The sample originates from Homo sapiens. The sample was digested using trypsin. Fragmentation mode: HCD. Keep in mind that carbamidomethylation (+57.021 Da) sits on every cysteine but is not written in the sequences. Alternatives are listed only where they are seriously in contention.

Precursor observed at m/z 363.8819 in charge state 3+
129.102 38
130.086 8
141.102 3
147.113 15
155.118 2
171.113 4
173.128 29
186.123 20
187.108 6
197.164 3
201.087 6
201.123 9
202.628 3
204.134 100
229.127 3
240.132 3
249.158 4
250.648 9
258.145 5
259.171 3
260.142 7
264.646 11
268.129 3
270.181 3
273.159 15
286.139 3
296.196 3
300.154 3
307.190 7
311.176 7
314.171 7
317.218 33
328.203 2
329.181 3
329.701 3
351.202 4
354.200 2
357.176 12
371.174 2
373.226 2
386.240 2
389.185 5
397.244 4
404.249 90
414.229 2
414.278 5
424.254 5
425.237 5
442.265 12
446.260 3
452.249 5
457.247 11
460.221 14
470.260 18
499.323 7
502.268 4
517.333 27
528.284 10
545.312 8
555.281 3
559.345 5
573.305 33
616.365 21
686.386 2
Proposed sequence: MKEALLSIGK
Confidence: 99%
Bond coverage: 8 of 9
Protein match: Protein FAM136A (FAM136A, Q96C01)
Residues: 129-138
Protein's organism: Homo sapiens
Identified fragments:
- 204.134: y2
- 404.249: y4
- 129.102: y1-H2O
- 317.218: y3
- 573.305: b5
- 173.128: int. LS-CO
- 517.333: y5
- 186.123: y2-H2O
- 147.113: y1
- 460.221: b4
- 442.265: int. KEAL
- 201.123: int. LS
- 130.086: y1-NH3
- 545.312: a5
- 314.171: int. EAL
- 499.323: y5-H2O
- 260.142: b2
- 187.108: y2-NH3
- 201.087: int. EA
- 389.185: b3
- 258.145: int. KE
- 171.113: int. IG
- 202.628: y4++
- 259.171: y5++
- 329.181: int. KEA
- 240.132: int. KE-H2O
- 686.386: b6
- 371.174: b3-H2O
- 386.240: y4-H2O